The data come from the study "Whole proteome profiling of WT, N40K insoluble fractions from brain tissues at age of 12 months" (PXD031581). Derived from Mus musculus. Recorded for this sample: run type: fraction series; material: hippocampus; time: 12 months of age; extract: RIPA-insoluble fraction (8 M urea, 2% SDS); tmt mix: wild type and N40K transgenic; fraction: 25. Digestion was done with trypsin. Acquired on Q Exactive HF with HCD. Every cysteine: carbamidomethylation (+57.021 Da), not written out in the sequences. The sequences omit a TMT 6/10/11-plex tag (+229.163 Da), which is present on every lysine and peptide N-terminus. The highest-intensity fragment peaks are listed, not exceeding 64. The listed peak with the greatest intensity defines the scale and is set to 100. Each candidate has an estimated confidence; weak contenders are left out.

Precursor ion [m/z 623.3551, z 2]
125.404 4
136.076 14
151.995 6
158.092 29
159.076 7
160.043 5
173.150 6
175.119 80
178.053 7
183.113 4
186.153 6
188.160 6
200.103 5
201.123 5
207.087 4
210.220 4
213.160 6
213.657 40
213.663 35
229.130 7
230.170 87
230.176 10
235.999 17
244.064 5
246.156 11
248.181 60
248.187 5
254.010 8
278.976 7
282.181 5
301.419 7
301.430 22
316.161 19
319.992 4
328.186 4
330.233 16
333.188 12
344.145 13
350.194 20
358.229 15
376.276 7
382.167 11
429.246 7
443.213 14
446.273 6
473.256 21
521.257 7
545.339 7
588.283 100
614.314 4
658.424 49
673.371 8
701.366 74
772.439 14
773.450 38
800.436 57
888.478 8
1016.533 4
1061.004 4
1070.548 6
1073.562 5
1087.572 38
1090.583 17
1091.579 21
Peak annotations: 175.119 -> y1; 246.156 -> y2; 333.188 -> y3; 446.273 -> y4; 545.339 -> y5; 658.424 -> y6; 773.450 -> y7; 888.478 -> y8; 358.229 -> b1; 473.256 -> b2; 588.283 -> b3; 701.366 -> b4; 800.436 -> b5; 158.092 -> y1-NH3; 229.130 -> y2-NH3; 316.161 -> y3-NH3; 429.246 -> y4-NH3; 330.233 -> a1; 673.371 -> a4; 772.439 -> a5; 159.076 -> int SA; 183.113 -> int IS-H2O; 201.123 -> int IS; 213.160 -> int LV; 328.186 -> int DLV; 344.145 -> int DDL; 443.213 -> int DDLV; 230.170 -> cleaved tag
Candidate sequences: {"QDDLVISAR": "99%"}
Mods: only the fixed ones; Precursor mass error: +2.3 ppm; Explained intensity: 62%; Cleavages seen: 8 of 8; Protein: Diacylglycerol lipase-alpha (Dagla, Q6WQJ1); Position in protein: 1036-1044; Observed mass: 1244.696 Da; Order not shown by the fragments: none